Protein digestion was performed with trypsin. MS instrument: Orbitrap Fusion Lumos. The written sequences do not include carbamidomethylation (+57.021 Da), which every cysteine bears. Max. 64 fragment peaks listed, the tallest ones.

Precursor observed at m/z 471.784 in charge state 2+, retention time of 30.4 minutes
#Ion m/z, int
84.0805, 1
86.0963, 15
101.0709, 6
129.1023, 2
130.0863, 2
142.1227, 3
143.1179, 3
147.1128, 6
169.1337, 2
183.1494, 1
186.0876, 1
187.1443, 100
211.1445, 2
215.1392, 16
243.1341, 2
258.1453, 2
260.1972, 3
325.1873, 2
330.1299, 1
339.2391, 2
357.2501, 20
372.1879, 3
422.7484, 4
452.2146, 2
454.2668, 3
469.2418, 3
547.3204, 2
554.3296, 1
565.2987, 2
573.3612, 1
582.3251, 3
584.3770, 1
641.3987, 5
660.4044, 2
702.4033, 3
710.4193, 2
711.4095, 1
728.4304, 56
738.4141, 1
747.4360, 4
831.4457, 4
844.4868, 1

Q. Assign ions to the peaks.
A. 84.0805 = immonium K-NH3, 86.0963 = immonium L/I, 129.1023 = y1-H2O+, 130.0863 = y1-NH3+, 147.1128 = y1+, 183.1494 = internal PL-CO, 187.1443 = a2+, 211.1445 = internal PL, 215.1392 = b2+, 258.1453 = internal ISG, 260.1972 = y2+, 325.1873 = internal INP, 339.2391 = y3-H2O+, 357.2501 = y3+, 372.1879 = internal SGIN, 454.2668 = b5-H2O+, 584.3770 = y5+, 641.3987 = y6+, 710.4193 = y7-H2O+, 711.4095 = y7-NH3+, 728.4304 = y7+

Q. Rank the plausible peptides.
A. TISGINPLK 0.99

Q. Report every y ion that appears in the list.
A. y1, y2, y3, y5, y6 and y7.